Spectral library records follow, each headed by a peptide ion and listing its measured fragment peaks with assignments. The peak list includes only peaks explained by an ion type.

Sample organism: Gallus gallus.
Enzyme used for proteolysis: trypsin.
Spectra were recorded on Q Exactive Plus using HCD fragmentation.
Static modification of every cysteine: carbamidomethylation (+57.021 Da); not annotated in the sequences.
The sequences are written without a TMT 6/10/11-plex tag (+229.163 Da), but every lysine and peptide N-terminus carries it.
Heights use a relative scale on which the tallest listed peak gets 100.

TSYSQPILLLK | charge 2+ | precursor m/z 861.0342
136.08=24% imm. Y; 183.15=15% internal PI-CO;
211.14=14% internal PI; 230.17=100% whole tag;
303.22=8% a1; 331.22=20% b1;
376.28=87% y1; 418.25=22% b2;
489.36=37% y2; 553.32=12% a3;
581.31=19% b3; 602.44=25% y3;
668.34=28% b4; 715.52=25% y4;
768.41=15% a5; 778.39=12% b5-H2O;
796.40=72% b5; 852.03=16% prec-H2O 2+;
852.52=19% prec-NH3 2+; 893.44=6% b6;
925.66=62% y6; 1006.53=17% b7;
1119.62=17% b8; 1140.75=10% y8;
1232.70=14% b9; 1345.80=9% b10
Assignment confidence: 99%

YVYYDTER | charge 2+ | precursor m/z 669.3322
102.05=6% imm. E; 112.09=6% imm. R-NH3;
136.08=31% imm. Y; 158.09=16% y1-NH3;
175.12=97% y1; 203.10=6% internal TE-CO;
230.17=85% whole tag; 231.10=10% internal TE;
287.13=6% y2-NH3; 304.16=6% y2;
365.24=21% a1; 387.20=4% y3-H2O;
388.18=6% y3-NH3; 393.23=52% b1;
405.21=100% y3; 442.16=4% internal YYD;
464.30=9% a2; 492.30=40% b2;
503.20=5% y4-NH3; 520.23=6% y4;
627.37=9% a3; 655.36=43% b3;
660.33=11% prec-H2O 2+; 683.29=9% y5;
818.43=15% b4; 846.36=16% y6;
933.45=68% b5; 945.43=23% y7;
1016.48=4% b6-H2O; 1034.50=7% b6
Assignment confidence: 99%

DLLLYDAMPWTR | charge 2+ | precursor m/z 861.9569
112.09=8% imm. R-NH3; 136.08=11% imm. Y;
175.12=46% y1; 230.17=100% whole tag;
256.14=22% internal PW-CO; 284.14=27% internal PW;
345.20=90% b1; 430.28=28% a2;
458.28=75% b2; 542.27=44% y4-NH3;
559.30=32% y4; 571.36=65% b3;
684.45=53% b4; 761.37=97% y6;
847.50=13% b5; 876.40=18% y7;
962.54=54% b6; 1033.57=31% b7;
1039.45=29% y8; 1152.54=30% y9;
1164.60=18% b8; 1265.62=21% y10;
1378.70=14% y11
Assignment confidence: 99%

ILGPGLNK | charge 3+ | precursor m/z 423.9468
155.08=7% internal GP; 212.10=3% internal GPG;
228.13=1% internal LN; 230.17=61% whole tag;
245.66=1% y2 2+; 315.26=20% a1;
343.25=39% b1; 376.28=44% y1;
379.24=2% y5 2+; 417.94=2% prec-H2O 3+;
428.34=3% a2; 456.34=31% b2;
473.29=16% y2-NH3; 490.32=86% y2;
513.36=100% b3; 586.37=2% y3-NH3;
603.40=9% y3; 610.41=4% b4;
639.44=16% a5; 643.40=5% y4-NH3;
660.42=19% y4; 667.43=80% b5;
752.52=5% a6; 780.52=3% b6
Assignment confidence: 99%